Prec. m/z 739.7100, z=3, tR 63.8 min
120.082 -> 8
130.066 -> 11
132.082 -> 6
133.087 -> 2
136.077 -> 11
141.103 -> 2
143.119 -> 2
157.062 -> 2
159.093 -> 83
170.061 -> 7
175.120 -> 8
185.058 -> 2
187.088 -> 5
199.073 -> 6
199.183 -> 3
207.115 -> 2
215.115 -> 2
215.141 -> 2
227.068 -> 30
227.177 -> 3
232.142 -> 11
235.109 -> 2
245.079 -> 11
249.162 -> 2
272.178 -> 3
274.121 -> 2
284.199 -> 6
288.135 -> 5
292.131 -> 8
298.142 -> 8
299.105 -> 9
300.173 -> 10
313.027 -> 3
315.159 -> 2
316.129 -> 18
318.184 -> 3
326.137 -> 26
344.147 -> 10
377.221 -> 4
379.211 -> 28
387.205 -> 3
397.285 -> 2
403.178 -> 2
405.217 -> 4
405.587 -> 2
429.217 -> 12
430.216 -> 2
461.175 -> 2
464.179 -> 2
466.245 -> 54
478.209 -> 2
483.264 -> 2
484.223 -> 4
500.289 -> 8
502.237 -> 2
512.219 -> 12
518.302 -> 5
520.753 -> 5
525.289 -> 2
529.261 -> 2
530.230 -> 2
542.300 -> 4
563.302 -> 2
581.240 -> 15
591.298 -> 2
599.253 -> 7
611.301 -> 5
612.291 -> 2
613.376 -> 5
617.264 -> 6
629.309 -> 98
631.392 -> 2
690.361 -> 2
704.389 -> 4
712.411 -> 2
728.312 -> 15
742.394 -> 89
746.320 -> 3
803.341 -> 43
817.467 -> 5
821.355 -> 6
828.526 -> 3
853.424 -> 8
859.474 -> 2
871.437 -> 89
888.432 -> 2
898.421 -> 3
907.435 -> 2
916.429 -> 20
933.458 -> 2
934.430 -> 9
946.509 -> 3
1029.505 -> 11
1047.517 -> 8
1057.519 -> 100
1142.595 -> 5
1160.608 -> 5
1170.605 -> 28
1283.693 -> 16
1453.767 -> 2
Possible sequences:
1) [Acetyl]-SDVWSFGILLWEIYSFGR, probability 99%
Modifications: acetylation on the N-terminus | Matched intensity: 84% | From protein: Tyrosine-protein kinase CSK (CSK, P41240) | Protein positions: 367-384 | Taxon: Homo sapiens | Observed mass: 2216.108 Da | Order not fixed by the main ion series: S1-D2, F6-G7
Fragment assignments: [(120.08, "imm. F"), (136.08, "imm. Y"), (159.09, "imm. W"), (175.12, "y1"), (199.18, "internal IL-CO"), (207.12, "internal SF-CO"), (215.12, "y2-NH3"), (227.07, "b2-H2O"), (227.18, "internal IL"), (232.14, "y2"), (235.11, "internal SF"), (245.08, "b2"), (272.18, "internal LW-CO"), (274.12, "internal WS"), (284.20, "internal GIL"), (288.14, "internal WE-CO"), (292.13, "internal SFG"), (300.17, "internal LW"), (315.16, "y5++"), (316.13, "internal WE"), (318.18, "internal FGI"), (326.14, "b3-H2O"), (344.15, "b3"), (379.21, "y3"), (397.29, "internal GILL"), (405.22, "internal SFGI"), (429.22, "internal LWE"), (466.25, "y4"), (478.21, "internal WSFG"), (502.24, "a4"), (512.22, "b4-H2O"), (520.75, "y8-NH3++"), (529.26, "y8++"), (530.23, "b4"), (542.30, "internal LLWE"), (599.25, "b5-H2O"), (611.30, "y5-H2O"), (617.26, "b5"), (629.31, "y5"), (742.39, "y6"), (746.32, "b6-H2O"), (803.34, "b7-H2O"), (821.36, "b7"), (853.42, "y7-H2O"), (871.44, "y7"), (916.43, "b8-H2O"), (934.43, "b8"), (1029.51, "b9-H2O"), (1047.52, "b9"), (1057.52, "y8"), (1142.60, "b10-H2O"), (1160.61, "b10"), (1170.61, "y9"), (1283.69, "y10")]

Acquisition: This one is from Homo sapiens. The digest was prepared with trypsin. The fragments were produced by HCD.